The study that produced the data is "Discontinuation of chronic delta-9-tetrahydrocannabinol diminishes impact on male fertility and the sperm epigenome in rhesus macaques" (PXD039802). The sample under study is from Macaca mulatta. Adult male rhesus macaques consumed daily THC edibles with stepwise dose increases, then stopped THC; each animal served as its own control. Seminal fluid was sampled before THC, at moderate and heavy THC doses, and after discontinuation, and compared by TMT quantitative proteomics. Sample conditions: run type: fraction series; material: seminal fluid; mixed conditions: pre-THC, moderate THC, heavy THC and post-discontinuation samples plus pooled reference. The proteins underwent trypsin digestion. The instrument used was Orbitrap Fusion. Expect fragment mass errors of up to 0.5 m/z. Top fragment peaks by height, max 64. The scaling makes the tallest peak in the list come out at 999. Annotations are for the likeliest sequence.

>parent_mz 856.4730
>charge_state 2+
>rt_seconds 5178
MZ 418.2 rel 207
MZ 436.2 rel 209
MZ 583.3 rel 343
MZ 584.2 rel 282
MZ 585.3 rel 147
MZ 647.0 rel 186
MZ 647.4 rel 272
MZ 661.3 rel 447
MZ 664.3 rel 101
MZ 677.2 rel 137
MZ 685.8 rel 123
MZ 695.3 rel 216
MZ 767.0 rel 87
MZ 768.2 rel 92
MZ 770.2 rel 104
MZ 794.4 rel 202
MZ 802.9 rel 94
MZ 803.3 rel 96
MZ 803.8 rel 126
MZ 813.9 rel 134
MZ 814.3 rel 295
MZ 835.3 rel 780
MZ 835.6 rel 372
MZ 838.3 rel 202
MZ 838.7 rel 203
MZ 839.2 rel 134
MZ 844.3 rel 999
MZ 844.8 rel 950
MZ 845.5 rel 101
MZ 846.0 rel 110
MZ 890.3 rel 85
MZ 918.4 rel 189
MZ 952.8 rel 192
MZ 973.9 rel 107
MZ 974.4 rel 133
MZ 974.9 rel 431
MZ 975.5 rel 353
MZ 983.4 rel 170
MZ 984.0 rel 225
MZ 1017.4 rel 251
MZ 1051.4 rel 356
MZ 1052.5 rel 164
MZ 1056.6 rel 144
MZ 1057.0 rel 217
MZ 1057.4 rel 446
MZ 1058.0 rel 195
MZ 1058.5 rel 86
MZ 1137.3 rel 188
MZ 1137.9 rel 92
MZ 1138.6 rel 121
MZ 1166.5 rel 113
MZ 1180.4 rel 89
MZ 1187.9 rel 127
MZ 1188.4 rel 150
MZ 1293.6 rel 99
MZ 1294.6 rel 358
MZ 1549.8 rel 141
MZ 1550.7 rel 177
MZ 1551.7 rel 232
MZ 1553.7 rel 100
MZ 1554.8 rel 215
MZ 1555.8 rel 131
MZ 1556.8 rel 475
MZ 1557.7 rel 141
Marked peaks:
418.2	b1
661.3	b3
695.3	y5
794.4	y6
918.4	b5
1017.4	b6
1051.4	y8
1052.5	y8 isotope
1166.5	y9
1294.6	y10
Interpretation: [TMTpro]-IQDQEVPYIFR (98%)
Theoretical neutral mass: 1710.9266 Da
Mass error: +2.9 ppm
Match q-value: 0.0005
Neutral mass: 1710.931 Da
Order taken from the database: Q4-E5, P7-R11